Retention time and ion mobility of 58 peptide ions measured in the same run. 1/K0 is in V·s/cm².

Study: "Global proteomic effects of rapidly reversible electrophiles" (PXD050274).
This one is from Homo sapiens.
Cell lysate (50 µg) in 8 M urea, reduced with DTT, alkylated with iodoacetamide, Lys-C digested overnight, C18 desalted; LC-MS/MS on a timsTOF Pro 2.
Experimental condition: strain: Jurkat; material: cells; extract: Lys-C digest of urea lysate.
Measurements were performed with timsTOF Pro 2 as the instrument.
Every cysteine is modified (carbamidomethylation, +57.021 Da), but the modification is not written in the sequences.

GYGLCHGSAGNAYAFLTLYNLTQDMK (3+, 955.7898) RT 47.4 min; 1/K0 = 1.133
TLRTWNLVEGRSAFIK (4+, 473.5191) RT 33.0 min; 1/K0 = 0.812
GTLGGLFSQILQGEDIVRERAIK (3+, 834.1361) RT 46.1 min; 1/K0 = 1.011
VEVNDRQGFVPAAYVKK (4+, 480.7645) RT 26.4 min; 1/K0 = 0.769
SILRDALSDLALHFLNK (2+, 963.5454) RT 49.2 min; 1/K0 = 1.144
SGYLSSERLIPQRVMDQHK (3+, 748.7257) RT 28.2 min; 1/K0 = 0.972
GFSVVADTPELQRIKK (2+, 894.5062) RT 29.6 min; 1/K0 = 1.127
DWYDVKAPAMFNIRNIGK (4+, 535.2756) RT 39.8 min; 1/K0 = 0.833
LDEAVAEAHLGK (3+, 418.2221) RT 23.8 min; 1/K0 = 0.734
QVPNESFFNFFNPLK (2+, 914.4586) RT 50.4 min; 1/K0 = 1.094
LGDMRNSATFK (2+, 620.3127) RT 21.8 min; 1/K0 = 0.909
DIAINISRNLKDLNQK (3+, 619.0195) RT 32.5 min; 1/K0 = 0.856
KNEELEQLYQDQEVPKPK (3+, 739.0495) RT 27.8 min; 1/K0 = 0.956
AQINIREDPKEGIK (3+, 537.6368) RT 21.6 min; 1/K0 = 0.832
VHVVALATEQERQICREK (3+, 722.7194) RT 24.1 min; 1/K0 = 0.940
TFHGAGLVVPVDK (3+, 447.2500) RT 28.7 min; 1/K0 = 0.771
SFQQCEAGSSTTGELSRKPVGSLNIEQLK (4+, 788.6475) RT 30.8 min; 1/K0 = 0.969
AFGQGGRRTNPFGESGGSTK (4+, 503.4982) RT 20.4 min; 1/K0 = 0.810
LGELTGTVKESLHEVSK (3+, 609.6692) RT 28.4 min; 1/K0 = 0.886
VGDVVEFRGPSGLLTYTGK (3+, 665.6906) RT 37.0 min; 1/K0 = 0.818
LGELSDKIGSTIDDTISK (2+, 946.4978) RT 34.6 min; 1/K0 = 1.124
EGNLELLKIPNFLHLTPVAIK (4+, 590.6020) RT 47.1 min; 1/K0 = 0.907
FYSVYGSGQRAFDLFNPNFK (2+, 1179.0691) RT 42.0 min; 1/K0 = 1.259
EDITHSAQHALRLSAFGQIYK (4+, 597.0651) RT 34.4 min; 1/K0 = 0.882
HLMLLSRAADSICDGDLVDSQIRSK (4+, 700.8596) RT 34.7 min; 1/K0 = 0.958
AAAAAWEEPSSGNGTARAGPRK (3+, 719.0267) RT 19.5 min; 1/K0 = 0.854
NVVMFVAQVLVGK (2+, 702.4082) RT 51.8 min; 1/K0 = 0.971
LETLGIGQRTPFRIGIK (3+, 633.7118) RT 34.3 min; 1/K0 = 0.899
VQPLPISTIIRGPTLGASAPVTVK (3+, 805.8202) RT 41.5 min; 1/K0 = 1.046
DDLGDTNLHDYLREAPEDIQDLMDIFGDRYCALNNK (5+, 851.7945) RT 53.2 min; 1/K0 = 0.980
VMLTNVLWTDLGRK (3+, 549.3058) RT 41.4 min; 1/K0 = 0.787
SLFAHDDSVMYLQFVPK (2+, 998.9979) RT 42.8 min; 1/K0 = 1.151
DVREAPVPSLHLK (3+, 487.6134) RT 27.9 min; 1/K0 = 0.799
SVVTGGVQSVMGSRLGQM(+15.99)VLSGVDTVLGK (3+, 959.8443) RT 48.5 min; 1/K0 = 1.192
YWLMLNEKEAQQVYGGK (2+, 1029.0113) RT 36.6 min; 1/K0 = 1.206
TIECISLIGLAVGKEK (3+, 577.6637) RT 39.3 min; 1/K0 = 0.878
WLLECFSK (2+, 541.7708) RT 39.1 min; 1/K0 = 0.827
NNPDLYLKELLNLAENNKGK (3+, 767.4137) RT 43.0 min; 1/K0 = 0.982
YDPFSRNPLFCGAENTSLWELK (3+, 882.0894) RT 45.3 min; 1/K0 = 0.953
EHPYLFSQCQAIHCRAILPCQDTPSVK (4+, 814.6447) RT 31.2 min; 1/K0 = 0.976
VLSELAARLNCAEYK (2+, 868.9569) RT 32.0 min; 1/K0 = 1.120
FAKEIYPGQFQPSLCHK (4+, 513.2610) RT 29.4 min; 1/K0 = 0.814
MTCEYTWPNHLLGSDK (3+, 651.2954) RT 34.2 min; 1/K0 = 0.851
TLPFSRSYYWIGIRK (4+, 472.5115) RT 35.6 min; 1/K0 = 0.739
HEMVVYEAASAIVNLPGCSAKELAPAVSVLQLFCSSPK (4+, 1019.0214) RT 54.1 min; 1/K0 = 1.233
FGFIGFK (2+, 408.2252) RT 38.5 min; 1/K0 = 0.711
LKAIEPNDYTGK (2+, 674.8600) RT 22.7 min; 1/K0 = 0.938
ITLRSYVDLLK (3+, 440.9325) RT 37.7 min; 1/K0 = 0.746
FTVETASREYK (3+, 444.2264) RT 22.3 min; 1/K0 = 0.734
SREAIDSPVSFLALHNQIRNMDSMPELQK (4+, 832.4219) RT 38.9 min; 1/K0 = 0.967
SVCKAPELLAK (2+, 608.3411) RT 23.4 min; 1/K0 = 0.941
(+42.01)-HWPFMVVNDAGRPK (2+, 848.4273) RT 37.8 min; 1/K0 = 1.124
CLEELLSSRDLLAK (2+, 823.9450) RT 37.8 min; 1/K0 = 1.086
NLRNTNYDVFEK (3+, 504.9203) RT 26.7 min; 1/K0 = 0.783
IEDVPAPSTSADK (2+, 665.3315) RT 22.5 min; 1/K0 = 0.912
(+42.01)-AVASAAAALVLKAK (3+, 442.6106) RT 31.2 min; 1/K0 = 0.778
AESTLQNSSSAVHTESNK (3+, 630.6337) RT 17.1 min; 1/K0 = 0.844
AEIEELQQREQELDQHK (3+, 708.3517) RT 26.3 min; 1/K0 = 0.904